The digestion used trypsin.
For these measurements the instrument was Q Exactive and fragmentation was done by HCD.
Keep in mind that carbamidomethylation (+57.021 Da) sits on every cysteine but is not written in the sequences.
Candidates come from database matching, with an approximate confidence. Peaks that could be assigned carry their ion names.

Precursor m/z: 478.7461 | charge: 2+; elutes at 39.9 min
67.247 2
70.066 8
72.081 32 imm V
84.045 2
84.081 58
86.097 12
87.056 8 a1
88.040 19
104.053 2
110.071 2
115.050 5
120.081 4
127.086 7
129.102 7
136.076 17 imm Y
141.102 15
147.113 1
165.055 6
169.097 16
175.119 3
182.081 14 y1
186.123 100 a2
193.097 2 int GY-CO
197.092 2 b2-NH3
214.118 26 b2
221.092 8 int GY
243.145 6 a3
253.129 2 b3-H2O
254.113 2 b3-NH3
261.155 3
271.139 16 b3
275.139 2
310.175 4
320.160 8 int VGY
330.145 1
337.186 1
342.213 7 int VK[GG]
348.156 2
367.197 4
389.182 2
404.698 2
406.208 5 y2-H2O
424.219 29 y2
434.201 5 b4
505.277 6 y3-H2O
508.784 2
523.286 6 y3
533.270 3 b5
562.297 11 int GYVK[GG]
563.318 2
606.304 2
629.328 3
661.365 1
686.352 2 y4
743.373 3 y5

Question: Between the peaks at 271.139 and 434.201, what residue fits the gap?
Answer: The gap amounts to 163.062; the matching residue is tyrosine (Y) at residue mass 163.063.

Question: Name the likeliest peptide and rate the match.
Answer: NVGYVK[GG]Y (confident)

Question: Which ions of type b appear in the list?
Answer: b2, b3, b4 and b5.

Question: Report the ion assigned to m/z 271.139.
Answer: m/z 271.139 is due to b3, that is, the first 3 residues (NVG), charge 1+.